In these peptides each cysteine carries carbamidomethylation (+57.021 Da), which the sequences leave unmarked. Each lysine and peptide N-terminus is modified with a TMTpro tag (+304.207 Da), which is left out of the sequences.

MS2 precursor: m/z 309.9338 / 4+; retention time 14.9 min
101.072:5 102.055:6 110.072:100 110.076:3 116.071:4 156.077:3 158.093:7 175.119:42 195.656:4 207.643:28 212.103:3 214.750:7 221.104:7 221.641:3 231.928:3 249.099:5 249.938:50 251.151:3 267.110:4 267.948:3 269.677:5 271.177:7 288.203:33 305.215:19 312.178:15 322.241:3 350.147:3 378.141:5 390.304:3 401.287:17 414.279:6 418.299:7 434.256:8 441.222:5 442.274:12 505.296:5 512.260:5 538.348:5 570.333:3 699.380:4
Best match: HQEHILR
Match confidence: 0.99
Modified residues: only the fixed ones | Elemental formula: C48[13C]7H90N16[15N]2O14 | Share of listed intensity explained: 62% | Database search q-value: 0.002
Peaks accounted for:
| m/z | ion |
|---|---|
| 101.072 | imm. Q |
| 102.055 | imm. E |
| 110.072 | imm. H |
| 158.093 | y1-NH3 |
| 175.119 | y1 |
| 221.641 | b1^2+ |
| 249.099 | internal-EH-H2O |
| 251.151 | internal-HI |
| 267.110 | internal-EH |
| 269.677 | y4^2+ |
| 271.177 | y2-NH3 |
| 288.203 | y2 |
| 305.215 | cleaved tag |
| 401.287 | y3 |
| 414.279 | a1 |
| 442.274 | b1 |
| 538.348 | y4 |
| 570.333 | b2 |
| 699.380 | b3 |

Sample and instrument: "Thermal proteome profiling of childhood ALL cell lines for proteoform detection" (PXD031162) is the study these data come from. Organism: Homo sapiens. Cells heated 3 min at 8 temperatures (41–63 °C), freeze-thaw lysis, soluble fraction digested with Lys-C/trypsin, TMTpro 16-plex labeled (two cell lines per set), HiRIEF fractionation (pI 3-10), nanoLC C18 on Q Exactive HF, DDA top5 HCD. Sample details: material: cells; health: childhood B cell precursor acute lymphoblastic leukemia; extract: soluble protein after heat treatment; fraction: 55. Protein cleavage by trypsin. Fragmentation was carried out by HCD, with Q Exactive HF as the instrument.